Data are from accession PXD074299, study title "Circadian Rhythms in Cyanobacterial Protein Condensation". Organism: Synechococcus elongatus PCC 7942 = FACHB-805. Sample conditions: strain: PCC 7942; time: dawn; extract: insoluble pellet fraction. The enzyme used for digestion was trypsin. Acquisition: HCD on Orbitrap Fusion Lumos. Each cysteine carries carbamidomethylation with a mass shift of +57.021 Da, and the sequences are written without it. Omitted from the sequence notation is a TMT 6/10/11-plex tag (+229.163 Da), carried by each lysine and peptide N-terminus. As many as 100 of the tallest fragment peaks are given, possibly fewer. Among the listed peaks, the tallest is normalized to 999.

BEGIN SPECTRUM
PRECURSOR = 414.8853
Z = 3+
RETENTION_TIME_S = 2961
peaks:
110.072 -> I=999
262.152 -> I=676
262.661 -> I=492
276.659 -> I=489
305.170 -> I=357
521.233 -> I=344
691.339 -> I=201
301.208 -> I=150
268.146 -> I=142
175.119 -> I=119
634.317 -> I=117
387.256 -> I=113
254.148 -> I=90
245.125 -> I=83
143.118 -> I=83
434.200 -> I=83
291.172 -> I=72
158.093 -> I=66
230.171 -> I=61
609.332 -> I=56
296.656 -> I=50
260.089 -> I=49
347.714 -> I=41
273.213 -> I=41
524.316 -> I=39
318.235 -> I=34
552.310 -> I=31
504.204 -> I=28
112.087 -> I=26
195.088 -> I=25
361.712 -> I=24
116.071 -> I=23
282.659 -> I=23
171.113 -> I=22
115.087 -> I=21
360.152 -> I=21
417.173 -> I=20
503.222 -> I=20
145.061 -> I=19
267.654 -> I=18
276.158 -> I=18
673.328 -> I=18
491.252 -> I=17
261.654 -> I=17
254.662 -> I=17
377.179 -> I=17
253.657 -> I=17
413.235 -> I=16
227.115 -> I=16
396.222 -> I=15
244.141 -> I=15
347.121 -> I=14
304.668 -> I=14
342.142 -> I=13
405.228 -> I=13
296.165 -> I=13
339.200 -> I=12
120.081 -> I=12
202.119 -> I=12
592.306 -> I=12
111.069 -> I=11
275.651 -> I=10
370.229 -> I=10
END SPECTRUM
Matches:
1) ANHGLSGDSR, 99%
PTMs: only the fixed ones
Theoretical neutral mass: 1241.6316 Da
Explained intensity: 83%
Backbone bonds with an ion: 8 of 9
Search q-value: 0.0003
Measured neutral mass: 1241.634 Da
Peak identities:
  175.119 y1
  262.152 y2
  377.179 y3
  434.200 y4
  521.233 y5
  634.317 y6
  691.339 y7
  301.208 b1
  552.310 b3
  276.659 b3^2+
  609.332 b4
  305.170 b4^2+
  361.712 b5^2+
  405.228 b6^2+
  491.252 b8^2+
  158.093 y1-17
  244.141 y2-18
  245.125 y2-17
  360.152 y3-17
  417.173 y4-17
  503.222 y5-18
  504.204 y5-17
  673.328 y7-18
  267.654 b3-18^2+
  268.146 b3-17^2+
  592.306 b4-17
  296.165 b4-18^2+
  296.656 b4-17^2+
  396.222 b6-18^2+
  273.213 a1
  387.256 a2
  524.316 a3
  143.118 internal GL-28
  145.061 internal SG
  171.113 internal GL
  195.088 internal HG
  260.089 internal SGD
  347.121 internal SGDS
  110.072 immonium H
  112.087 immonium R-17
  230.171 intact tag